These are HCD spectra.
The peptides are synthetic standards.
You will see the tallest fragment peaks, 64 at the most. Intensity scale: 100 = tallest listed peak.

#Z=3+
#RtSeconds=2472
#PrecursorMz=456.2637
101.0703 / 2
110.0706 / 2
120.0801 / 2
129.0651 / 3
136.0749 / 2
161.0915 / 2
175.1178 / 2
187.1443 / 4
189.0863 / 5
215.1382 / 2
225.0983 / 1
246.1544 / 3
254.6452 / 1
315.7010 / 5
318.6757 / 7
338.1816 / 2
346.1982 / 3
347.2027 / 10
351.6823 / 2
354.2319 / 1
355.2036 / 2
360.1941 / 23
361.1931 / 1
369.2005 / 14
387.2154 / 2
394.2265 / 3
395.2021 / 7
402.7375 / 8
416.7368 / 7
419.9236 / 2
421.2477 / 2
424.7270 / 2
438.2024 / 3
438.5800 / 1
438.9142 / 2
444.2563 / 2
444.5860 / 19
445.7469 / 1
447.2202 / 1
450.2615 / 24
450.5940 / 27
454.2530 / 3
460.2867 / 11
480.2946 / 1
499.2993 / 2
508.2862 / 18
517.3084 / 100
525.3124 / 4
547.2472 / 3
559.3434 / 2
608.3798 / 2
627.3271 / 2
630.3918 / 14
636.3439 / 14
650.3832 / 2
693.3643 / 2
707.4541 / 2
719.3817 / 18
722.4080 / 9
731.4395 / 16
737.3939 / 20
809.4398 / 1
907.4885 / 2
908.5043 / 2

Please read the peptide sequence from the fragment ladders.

Taking the precursor at m/z 456.2637 with its charge of 3+, we get a neutral mass of 1365.769 Da.

y series, reading in from the C-terminus, initial value water plus a proton (19.018):
y1 175.1178: +156.1000 = R
y2 246.1544: +71.0366 = A
y3 347.2027: +101.0483 = T
y4 460.2867: +113.0840 = L/I
y5 517.3084: +57.0217 = G
y6 630.3918: +113.0834 = L/I
y7 731.4395: +101.0477 = T
Final y -> MH+: 635.34 = an open gap

Take a proton (1.007) as the start and read the b series from the N-terminus:
b2 225.0983: +224.0910 = a gap that may be H + S (this step gives no order)
b3 338.1816: +113.0833 = L/I
b4 395.2021: +57.0205 = G
b5 508.2862: +113.0841 = L/I
b6 636.3439: +128.0577 = Q
b7 737.3939: +101.0500 = T
b9 907.4885: +170.0946 = a gap that may be A + V, or G + L/I (this step gives no order)

Putting the steps together: <gap 224.0910>LGLQTLGLTAR. This is not a full sequence. I and L are not distinguished.

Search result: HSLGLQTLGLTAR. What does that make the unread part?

224.0910 = HS (calculated 224.091)
Whole peptide: calculated 1365.773 Da, measured 1365.769.

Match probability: 99%
Interpreted peaks: y5 (517.3084), prec-H2O+++ M+1 (450.5940), prec-H2O+++ (450.2615), b7-H2O++ (360.1941), b7 (737.3939), b7-H2O (719.3817), b5 (508.2862), y7 (731.4395), b7++ (369.2005), b6 (636.3439), y6 (630.3918), y4 (460.2867), y3 (347.2027), b6++ (318.6757), b8-H2O++ (416.7368), b4 (395.2021), y6++ (315.7010), int TL-CO (187.1443), y2 (246.1544), b9++ (454.2530), int TL (215.1382), y8-H2O++ (421.2477), imm(H) (110.0706), y1 (175.1178), imm(Q) (101.0703), b9 (907.4885), b3 (338.1816), y5-H2O (499.2993), b5++ (254.6452), b2 (225.0983), a5 (480.2946)